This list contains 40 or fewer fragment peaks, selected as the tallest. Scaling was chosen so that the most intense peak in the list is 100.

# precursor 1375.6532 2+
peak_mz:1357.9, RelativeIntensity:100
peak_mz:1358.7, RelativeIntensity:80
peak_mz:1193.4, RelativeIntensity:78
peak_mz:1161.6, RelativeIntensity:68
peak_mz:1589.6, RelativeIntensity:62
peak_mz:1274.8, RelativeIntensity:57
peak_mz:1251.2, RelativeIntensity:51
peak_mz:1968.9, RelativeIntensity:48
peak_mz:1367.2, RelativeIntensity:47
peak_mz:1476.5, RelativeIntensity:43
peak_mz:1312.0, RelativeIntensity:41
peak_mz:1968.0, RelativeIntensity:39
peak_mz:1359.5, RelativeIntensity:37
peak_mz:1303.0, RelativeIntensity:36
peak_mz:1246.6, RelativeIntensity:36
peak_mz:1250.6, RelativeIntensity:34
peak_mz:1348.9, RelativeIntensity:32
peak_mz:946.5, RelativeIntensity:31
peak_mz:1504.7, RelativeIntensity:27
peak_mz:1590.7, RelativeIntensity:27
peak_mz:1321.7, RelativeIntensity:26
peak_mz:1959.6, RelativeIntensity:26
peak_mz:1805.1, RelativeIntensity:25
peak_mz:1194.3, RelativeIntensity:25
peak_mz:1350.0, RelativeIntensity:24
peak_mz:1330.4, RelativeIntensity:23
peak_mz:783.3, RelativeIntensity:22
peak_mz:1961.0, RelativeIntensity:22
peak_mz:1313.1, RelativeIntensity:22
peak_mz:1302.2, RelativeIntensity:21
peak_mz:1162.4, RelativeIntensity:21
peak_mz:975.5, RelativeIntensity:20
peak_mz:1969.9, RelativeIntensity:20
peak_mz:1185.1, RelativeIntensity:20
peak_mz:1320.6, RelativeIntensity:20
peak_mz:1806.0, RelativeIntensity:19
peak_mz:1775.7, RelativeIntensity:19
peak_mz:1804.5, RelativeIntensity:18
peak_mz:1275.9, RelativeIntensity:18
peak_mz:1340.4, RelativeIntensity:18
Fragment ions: 1193.4 is y23^2, 1161.6 is y12, 1589.6 is b14, 1274.8 is y13, 1968.9 is y19 isotope, 1476.5 is b13, 1968.0 is y19, 1246.6 is b11, 1250.6 is y24^2, 946.5 is b8, 1504.7 is y15, 1590.7 is b14 isotope, 1805.1 is y18, 1330.4 is b12-NH3, 783.3 is b7, 975.5 is y10, 1806.0 is y18 isotope, 1775.7 is b16, 1275.9 is y13 isotope
Match: HIDC(cam)ASVYGNETEIGEALKESVGSGK, probability 90%
Molecular formula: C115H184N32O44S; Calculated mass: 2749.2865 Da; Precursor mass error: +1.9 ppm; Cleavages seen: 8 of 25; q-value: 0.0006; Neutral mass: 2749.292 Da; Stretches of unproven order: H1-I2, C4-V7, G9-E11, T12-E13, G15-E16, A17-K26

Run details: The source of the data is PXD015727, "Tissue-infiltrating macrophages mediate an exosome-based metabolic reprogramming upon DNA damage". Material from Mus musculus was analysed. Experimental condition: run type: fraction series; material: bone marrow-derived macrophage conditioned medium; medium: serum-free medium; time: 24 hours culture; extract: SDS-PAGE gel slices, in-gel trypsin digest. The peptides result from digestion with trypsin. Run on LTQ Orbitrap. Fragment tolerance: 0.5 m/z.